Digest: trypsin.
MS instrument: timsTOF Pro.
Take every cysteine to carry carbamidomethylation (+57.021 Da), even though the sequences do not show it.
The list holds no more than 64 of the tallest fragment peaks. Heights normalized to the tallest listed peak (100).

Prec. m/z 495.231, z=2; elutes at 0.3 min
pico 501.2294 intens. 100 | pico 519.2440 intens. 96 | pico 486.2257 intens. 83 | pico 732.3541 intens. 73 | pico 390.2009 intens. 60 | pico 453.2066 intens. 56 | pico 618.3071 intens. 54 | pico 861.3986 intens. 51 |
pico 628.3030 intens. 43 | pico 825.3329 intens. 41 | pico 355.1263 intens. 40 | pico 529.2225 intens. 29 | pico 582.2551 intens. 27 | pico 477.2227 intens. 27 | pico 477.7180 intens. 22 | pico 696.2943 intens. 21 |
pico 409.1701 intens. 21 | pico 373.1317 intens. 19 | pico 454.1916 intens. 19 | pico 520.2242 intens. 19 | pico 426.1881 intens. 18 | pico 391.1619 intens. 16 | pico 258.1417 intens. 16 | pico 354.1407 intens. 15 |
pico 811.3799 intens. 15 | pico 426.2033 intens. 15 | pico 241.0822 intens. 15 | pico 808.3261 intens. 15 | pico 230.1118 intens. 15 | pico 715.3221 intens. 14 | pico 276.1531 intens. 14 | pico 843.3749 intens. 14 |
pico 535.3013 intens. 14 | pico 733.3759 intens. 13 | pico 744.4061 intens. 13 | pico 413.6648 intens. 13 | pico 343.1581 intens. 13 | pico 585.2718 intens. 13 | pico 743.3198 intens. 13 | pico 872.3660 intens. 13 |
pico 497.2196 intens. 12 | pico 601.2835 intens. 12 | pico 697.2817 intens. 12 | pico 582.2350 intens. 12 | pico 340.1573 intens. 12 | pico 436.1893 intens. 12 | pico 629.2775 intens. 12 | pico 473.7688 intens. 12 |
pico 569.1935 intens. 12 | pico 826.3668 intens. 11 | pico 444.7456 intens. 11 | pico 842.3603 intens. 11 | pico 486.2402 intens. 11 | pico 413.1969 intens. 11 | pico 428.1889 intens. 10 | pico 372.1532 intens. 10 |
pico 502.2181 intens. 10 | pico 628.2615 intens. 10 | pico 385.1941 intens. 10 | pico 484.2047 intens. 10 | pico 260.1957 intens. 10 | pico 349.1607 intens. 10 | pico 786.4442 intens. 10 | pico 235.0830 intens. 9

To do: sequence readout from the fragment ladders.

The precursor's neutral mass is 988.447 Da, given m/z 495.231 and charge 2+.

We read the y series from the C-terminus, starting from water plus a proton (19.018):
y2 276.1531: +257.1353 = possibly A + W, or E + K, or R + T
y3 390.2009: +114.0478 = N
y4 519.2440: +129.0431 = E
y5 618.3071: +99.0631 = V
y6 732.3541: +114.0470 = N
y7 861.3986: +129.0445 = E
From: last y ion; to: whole peptide (MH+); difference: 128.06 = Q

The steps fix QENVEN(257.1353 Da), where a mass stands for residues that they leave open.

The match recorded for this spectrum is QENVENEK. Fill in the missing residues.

EK weighs 257.138, for the gap of 257.1353.
Whole peptide: calculated 988.446 Da, measured 988.447.

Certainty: confident, 99%
Peak identities:
230.1118: a2
241.0822: b2-NH3
258.1417: y2-H2O
276.1531: y2
354.1407: b3-H2O
355.1263: b3-NH3
372.1532: b3
390.2009: y3
453.2066: b4-H2O
454.1916: b4-NH3
486.2257: parent-H2O²⁺
501.2294: y4-H2O
502.2181: y4-NH3
519.2440: y4
582.2551: b5-H2O
601.2835: y5-NH3
618.3071: y5
696.2943: b6-H2O
697.2817: b6-NH3
715.3221: y6-NH3
732.3541: y6
825.3329: b7-H2O
861.3986: y7